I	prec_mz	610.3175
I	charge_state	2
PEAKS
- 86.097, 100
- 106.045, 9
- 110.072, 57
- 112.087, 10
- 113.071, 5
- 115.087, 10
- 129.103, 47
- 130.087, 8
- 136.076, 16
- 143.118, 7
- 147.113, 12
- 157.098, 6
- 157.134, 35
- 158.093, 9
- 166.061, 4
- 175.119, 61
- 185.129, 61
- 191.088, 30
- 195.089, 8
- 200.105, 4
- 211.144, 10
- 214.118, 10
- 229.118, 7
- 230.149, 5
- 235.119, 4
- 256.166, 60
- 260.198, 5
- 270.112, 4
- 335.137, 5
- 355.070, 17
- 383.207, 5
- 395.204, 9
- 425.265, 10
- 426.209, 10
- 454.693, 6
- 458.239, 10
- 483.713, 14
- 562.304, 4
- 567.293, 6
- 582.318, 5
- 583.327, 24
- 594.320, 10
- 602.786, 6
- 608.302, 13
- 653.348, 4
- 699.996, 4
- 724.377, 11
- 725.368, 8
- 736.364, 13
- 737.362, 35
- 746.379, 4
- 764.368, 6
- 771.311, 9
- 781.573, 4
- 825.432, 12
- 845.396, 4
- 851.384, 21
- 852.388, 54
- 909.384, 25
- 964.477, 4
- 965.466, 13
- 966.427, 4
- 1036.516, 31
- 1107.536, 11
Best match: IAAIDQGTTSSR, 99%
Chemical formula: C49H86N16O20; Monoisotopic mass: 1218.6204 Da; Precursor error: +0.0 ppm; Explained intensity: 37%; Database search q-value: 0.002; From protein: Glycerol kinase (glpK1, A0ABY3ZC29); Residues: 16-27; Taxon: Streptomyces rimosus; Precursor neutral mass: 1218.620 Da; Peptide ends: one end was not made by the enzyme; Order taken from the database: I1-A2, G7-S11
Peak assignments: 175.119 -> y1, 608.302 -> y6, 736.364 -> y7, 851.384 -> y8, 964.477 -> y9, 185.129 -> b2, 256.166 -> b3, 158.093 -> y1-NH3, 157.134 -> a2, 86.097 -> imm L/I, 112.087 -> imm R-NH3

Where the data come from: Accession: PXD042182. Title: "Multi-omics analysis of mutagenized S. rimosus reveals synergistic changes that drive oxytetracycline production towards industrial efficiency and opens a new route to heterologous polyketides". Sample source (organism): Streptomyces rimosus subsp. rimosus. Recorded for this sample: material: cells. Peptides were generated by digestion with trypsin. Spectrometer: Q Exactive HF. Charge deconvolution was applied to those fragments whose charge was readable.